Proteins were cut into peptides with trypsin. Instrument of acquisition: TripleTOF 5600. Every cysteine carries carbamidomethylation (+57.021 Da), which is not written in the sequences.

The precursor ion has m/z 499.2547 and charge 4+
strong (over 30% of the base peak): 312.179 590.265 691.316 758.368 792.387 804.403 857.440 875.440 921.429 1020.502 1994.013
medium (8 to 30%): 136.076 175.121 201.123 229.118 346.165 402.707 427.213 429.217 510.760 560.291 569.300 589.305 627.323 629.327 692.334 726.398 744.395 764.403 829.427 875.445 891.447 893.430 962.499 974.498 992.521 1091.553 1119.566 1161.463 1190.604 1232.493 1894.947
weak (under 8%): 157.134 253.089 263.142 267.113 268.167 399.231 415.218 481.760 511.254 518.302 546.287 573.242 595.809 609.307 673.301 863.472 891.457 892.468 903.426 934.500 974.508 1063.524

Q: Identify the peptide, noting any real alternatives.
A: VEIRPMMYVALTYDHR [99%]

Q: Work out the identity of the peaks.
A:
175.121,y(1)+
312.179,y(2)+
427.213,y(3)+
590.265,y(4)+
691.316,y(5)+
346.165,y(5)++
804.403,y(6)+
402.707,y(6)++
875.440,y(7)+
974.508,y(8)+
589.305,y(14)+++
1894.947,y(15)+
229.118,b(2)+
726.398,b(6)+
857.440,b(7)+
429.217,b(7)++
1020.502,b(8)+
510.760,b(8)++
1119.566,b(9)+
560.291,b(9)++
1190.604,b(10)+
595.809,b(10)++
573.242,y(4)-NH3+
673.301,y(5)-H2O+
201.123,a(2)+
1994.013,parent+
263.142,int(YV)
136.076,Imm-Y